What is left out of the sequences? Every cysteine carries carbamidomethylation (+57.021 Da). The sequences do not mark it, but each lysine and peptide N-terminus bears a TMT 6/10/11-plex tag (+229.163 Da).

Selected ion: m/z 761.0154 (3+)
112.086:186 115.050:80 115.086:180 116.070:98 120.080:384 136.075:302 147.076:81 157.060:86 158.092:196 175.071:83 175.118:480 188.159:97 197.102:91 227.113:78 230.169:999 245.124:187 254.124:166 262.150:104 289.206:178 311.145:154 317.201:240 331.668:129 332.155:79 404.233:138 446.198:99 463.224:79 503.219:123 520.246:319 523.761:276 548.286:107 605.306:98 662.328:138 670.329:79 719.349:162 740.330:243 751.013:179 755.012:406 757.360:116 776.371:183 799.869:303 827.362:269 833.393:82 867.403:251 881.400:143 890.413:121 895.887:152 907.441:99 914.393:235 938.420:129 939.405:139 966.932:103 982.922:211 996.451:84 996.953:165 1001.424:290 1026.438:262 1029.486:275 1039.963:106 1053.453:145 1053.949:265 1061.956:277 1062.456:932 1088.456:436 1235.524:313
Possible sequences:
  SSSGGGGGGGRFSSSSGYGGGSSR [99%]
Monoisotopic mass: 2280.0318 Da | Share of listed intensity explained: 70% | Bond coverage: 23 of 23 | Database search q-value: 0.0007
Ions assigned:
112.086  R-NH3 immonium
115.050  GG internal
120.080  F immonium
136.075  Y immonium
147.076  SS-CO internal
157.060  SS-H2O internal
158.092  y1-NH3
175.071  SS internal
175.118  y1
230.169  whole tag
245.124  y2-NH3
262.150  y2
289.206  a1
317.201  b1
332.155  y3-NH3
404.233  b2
446.198  y5-NH3
463.224  y5
503.219  y6-NH3
520.246  y6
523.761  b11²⁺
548.286  b4
605.306  b5
662.328  b6
719.349  b7
740.330  y8
755.012  prec-H2O³⁺
776.371  b8
799.869  b17²⁺
827.362  y9
833.393  b9
881.400  b18²⁺
890.413  b10
895.887  y21²⁺
914.393  y10
938.420  b20²⁺
939.405  y22²⁺
966.932  b21²⁺
982.922  y23²⁺
1001.424  y11
1029.486  b11-NH3
1088.456  y12
1235.524  y13

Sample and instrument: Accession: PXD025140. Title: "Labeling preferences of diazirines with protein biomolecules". The specimen is from Homo sapiens. The sample: strain: SK-N-SH; material: cells; extract: streptavidin enrichment of probe-labelled proteins, tryptic peptides; fraction: fraction 2. Enzymatic digestion was performed using trypsin. How were the spectra acquired? On Orbitrap Fusion, using HCD.